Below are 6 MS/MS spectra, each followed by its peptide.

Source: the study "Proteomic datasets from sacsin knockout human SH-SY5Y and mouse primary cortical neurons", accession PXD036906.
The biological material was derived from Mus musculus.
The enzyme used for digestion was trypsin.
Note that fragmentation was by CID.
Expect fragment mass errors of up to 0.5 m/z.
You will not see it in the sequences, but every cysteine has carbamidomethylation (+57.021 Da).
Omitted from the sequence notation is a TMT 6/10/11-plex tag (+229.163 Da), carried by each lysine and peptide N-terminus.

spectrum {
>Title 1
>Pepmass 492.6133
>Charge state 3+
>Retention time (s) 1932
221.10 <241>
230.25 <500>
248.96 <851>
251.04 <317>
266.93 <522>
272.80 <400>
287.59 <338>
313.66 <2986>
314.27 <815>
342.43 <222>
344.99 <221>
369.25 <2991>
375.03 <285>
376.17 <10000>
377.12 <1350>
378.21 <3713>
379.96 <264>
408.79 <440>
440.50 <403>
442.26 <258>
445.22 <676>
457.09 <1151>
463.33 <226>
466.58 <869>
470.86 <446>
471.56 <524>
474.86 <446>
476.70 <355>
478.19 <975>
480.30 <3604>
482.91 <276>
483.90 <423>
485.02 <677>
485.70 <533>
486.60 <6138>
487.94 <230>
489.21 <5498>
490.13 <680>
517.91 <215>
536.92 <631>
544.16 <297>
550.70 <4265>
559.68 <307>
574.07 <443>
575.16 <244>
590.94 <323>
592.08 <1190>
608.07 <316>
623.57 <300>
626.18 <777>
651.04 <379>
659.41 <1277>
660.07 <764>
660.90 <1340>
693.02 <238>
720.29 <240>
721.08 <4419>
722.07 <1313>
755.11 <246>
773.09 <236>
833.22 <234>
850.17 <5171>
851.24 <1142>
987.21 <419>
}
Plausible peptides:
1. SQFEEHIK: high, 99%
PTMs: only the fixed ones; Monoisotopic mass: 1474.8186 Da; Taxon: Mus musculus
Ions assigned:
376.17: y1
486.60: p-H2O³⁺
489.21: y2
850.17: b5
721.08: b4
550.70: b7²⁺
378.21: y4²⁺
369.25: y4-H2O²⁺
313.66: y3²⁺
377.12: y1+i
722.07: b4+i
592.08: b3
851.24: b5+i
626.18: y3
490.13: y2+i
445.22: b2
574.07: b3-H2O
987.21: b6
755.11: y4

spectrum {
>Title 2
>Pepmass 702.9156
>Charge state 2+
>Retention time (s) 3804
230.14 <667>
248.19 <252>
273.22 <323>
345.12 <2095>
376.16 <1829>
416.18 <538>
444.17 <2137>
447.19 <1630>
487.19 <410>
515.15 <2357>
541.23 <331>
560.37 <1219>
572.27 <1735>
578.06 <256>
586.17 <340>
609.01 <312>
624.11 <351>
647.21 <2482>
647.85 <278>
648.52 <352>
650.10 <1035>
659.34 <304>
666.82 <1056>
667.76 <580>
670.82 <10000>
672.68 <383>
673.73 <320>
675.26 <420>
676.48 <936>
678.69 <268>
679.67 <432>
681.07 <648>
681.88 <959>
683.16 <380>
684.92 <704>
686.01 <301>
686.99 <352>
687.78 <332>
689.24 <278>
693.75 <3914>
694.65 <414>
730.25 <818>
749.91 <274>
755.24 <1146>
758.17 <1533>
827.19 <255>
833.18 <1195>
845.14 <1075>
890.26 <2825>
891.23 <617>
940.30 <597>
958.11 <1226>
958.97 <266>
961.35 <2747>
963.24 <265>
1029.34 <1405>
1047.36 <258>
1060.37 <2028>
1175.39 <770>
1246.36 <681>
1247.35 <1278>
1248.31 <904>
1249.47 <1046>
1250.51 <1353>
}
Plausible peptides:
1. DVAGWSLAK: high, 99%
PTMs: only the fixed ones; Monoisotopic mass: 1403.8178 Da; Taxon: Mus musculus
Ions assigned:
693.75: p-H2O²⁺
890.26: y6
961.35: y7
647.21: y4
515.15: b3
444.17: b2
345.12: b1
1060.37: y8
376.16: y1
572.27: b4
447.19: y2
758.17: b5
1029.34: b8
958.11: b7
560.37: y3
833.18: y5
845.14: b6
730.25: a5
891.23: y6+i
940.30: b7-H2O
416.18: a2
487.19: a3
958.97: b7+i
827.19: b6-H2O

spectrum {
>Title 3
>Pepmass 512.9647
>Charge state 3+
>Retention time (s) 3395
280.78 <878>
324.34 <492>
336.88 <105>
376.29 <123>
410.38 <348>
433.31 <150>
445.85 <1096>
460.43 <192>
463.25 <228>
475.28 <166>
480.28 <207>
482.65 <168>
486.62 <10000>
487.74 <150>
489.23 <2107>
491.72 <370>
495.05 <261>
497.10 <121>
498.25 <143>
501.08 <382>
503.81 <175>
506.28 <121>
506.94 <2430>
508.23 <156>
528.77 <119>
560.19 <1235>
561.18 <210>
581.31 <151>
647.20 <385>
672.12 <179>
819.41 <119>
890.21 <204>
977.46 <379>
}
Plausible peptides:
1. SQQVFASPSK: high, 99%
PTMs: only the fixed ones; Monoisotopic mass: 1535.8713 Da
Ions assigned:
506.94: p-H2O³⁺
489.23: b7²⁺
560.19: y3
445.85: b6²⁺
280.78: y3²⁺
324.34: y4²⁺
647.20: y4
977.46: b7
410.38: b5²⁺
463.25: y2
561.18: y3+i
480.28: b7-H2O²⁺
890.21: b6

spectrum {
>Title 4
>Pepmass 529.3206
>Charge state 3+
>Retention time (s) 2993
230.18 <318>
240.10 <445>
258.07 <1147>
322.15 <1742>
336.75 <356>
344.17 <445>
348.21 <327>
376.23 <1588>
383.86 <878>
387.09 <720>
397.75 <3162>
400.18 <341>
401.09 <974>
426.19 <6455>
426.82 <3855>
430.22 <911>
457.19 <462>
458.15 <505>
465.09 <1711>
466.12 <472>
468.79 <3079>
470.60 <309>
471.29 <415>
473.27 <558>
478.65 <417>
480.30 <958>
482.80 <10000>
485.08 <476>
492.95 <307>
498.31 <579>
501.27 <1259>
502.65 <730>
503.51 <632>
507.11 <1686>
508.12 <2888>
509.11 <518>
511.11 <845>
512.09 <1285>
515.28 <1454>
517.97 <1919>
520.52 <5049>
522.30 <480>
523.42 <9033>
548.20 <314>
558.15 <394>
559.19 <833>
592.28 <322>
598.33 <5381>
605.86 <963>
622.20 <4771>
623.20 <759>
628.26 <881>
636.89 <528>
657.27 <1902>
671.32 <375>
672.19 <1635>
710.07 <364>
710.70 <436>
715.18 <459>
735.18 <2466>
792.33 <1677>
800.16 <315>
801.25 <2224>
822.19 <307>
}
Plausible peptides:
1. IGEGAHGIVFK: high, 99%
PTMs: only the fixed ones; Monoisotopic mass: 1584.9394 Da; Taxon: Mus musculus
Ions assigned:
482.80: b8²⁺
426.19: b7²⁺
622.20: y3 or y10²⁺
397.75: b6²⁺
735.18: y4
657.27: b5
465.09: y6²⁺
792.33: y5
376.23: y1
501.27: a3 or y7²⁺
605.86: b10²⁺
511.11: b3-H2O
400.18: b2

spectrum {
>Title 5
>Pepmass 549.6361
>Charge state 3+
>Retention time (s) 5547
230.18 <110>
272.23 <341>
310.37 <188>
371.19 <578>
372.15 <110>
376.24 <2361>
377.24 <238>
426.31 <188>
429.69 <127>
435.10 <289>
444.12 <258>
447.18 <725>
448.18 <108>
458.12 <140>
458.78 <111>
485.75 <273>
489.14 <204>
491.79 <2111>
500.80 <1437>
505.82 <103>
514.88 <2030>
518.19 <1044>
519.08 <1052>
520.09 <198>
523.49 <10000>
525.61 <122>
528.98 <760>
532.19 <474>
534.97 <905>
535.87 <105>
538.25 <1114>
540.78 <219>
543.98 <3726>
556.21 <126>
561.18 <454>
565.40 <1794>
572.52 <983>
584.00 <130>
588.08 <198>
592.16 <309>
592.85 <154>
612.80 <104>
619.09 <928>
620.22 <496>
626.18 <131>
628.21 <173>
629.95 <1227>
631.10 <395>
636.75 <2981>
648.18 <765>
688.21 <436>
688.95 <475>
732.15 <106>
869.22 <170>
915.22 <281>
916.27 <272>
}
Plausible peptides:
1. QLEEEGITFVPR: fairly high, 90%
PTMs: only the fixed ones; Monoisotopic mass: 1645.8878 Da; Taxon: Mus musculus
Ions assigned:
543.98: p-H2O³⁺
636.75: y11-NH3²⁺ or y11-H2O²⁺
514.88: b7²⁺
565.40: b8²⁺
629.95: b9-H2O²⁺
518.19: y4
619.09: y5
371.19: y3
620.22: y5+i
688.21: b10²⁺
272.23: y2
915.22: b6
372.15: y3+i

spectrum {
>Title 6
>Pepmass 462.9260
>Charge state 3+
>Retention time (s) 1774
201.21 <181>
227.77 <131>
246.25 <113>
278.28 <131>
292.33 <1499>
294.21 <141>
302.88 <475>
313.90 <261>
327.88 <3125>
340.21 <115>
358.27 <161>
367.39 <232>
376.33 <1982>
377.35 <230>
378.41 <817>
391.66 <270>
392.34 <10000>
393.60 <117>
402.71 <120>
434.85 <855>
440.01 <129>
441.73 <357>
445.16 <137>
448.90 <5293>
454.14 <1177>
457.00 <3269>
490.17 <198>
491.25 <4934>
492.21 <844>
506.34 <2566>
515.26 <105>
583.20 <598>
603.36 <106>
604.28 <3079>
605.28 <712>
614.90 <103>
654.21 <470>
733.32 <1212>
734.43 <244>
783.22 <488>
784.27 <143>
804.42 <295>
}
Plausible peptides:
1. SHEAELDK: high, 99%
PTMs: only the fixed ones; Monoisotopic mass: 1385.7556 Da; Taxon: Mus musculus
Ions assigned:
392.34: b5²⁺
448.90: b6²⁺
491.25: y2
457.00: p-H2O³⁺
327.88: b4²⁺
604.28: y3
506.34: b7²⁺
376.33: y1
292.33: b3²⁺
733.32: y4
454.14: b2
492.21: y2+i
605.28: y3+i
583.20: b3
783.22: b5
302.88: y3²⁺
654.21: b4
804.42: y5
734.43: y4+i
367.39: y4²⁺
377.35: y1+i
784.27: b5+i